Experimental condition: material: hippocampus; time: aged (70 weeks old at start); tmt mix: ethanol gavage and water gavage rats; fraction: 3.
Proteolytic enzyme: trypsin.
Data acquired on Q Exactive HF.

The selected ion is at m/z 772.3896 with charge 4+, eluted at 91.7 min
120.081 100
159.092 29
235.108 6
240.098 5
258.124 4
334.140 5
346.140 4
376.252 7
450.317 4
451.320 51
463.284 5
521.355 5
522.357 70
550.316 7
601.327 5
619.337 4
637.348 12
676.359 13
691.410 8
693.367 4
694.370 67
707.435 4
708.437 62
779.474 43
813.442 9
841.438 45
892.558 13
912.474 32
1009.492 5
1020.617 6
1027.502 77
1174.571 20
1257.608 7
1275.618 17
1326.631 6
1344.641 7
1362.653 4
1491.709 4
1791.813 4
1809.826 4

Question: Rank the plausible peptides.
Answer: [TMTpro]-ASSSGFADFTSFGNEEQQLAWAK[TMTpro], probability 0.99

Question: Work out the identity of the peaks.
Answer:
451.32 → y1+
522.36 → y2+
708.44 → y3+
779.47 → y4+
892.56 → y5+
1020.62 → y6+
376.25 → b1+
463.28 → b2+
550.32 → b3+
637.35 → b4+
694.37 → b5+
841.44 → b6+
912.47 → b7+
1027.50 → b8+
1174.57 → b9+
1275.62 → b10+
1362.65 → b11+
1809.83 → b15+
691.41 → y3-NH3+
619.34 → b4-H2O+
676.36 → b5-H2O+
1009.49 → b8-H2O+
1257.61 → b10-H2O+
1344.64 → b11-H2O+
1491.71 → b12-H2O+
1791.81 → b15-H2O+
813.44 → a6+
235.11 → internal-SF
258.12 → internal-AW
334.14 → internal-FAD
120.08 → Imm-F
159.09 → Imm-W

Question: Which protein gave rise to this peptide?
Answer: Epidermal growth factor receptor substrate 15-like 1 (Eps15l1, A0A8I6A726), residues 868 to 890.

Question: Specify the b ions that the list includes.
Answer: b1, b2, b3, b4, b5, b6, b7, b8, b9, b10, b11 and b15.